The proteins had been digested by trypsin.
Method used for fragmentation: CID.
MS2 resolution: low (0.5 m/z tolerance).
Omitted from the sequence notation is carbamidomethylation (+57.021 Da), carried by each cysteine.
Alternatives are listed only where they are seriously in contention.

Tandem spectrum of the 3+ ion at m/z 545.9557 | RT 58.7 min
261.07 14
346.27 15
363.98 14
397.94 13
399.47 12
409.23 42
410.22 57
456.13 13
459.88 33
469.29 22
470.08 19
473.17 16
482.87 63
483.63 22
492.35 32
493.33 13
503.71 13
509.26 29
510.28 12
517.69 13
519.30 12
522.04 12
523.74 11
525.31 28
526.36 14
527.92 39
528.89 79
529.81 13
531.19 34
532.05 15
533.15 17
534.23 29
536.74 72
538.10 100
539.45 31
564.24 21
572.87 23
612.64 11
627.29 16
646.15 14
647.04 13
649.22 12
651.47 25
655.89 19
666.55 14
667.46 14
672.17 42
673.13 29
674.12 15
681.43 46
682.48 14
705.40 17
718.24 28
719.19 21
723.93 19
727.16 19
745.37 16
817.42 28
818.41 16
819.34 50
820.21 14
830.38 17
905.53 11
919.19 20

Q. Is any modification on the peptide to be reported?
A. Modifications to report: none.

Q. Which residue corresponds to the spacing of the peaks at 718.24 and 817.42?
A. The step is 99.18; valine (V) has residue mass 99.07 and matches it.

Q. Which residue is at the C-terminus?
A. Lysine, symbol K.

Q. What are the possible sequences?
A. HIQIPEVFYYAQK
Certainty: 99%
Other candidates: none

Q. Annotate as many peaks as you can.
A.
y3 346.27
y4 509.26
y5 672.17
y6 819.34
y6++ 410.22
y7++ 459.88
y9++ 572.87
b4 492.35
b6 718.24
b7 817.42
b7++ 409.23
b8++ 482.87
b11++ 681.43
b12++ 745.37
b4 13C 493.33
y4 13C 510.28
b7 13C 818.41
y6 13C 820.21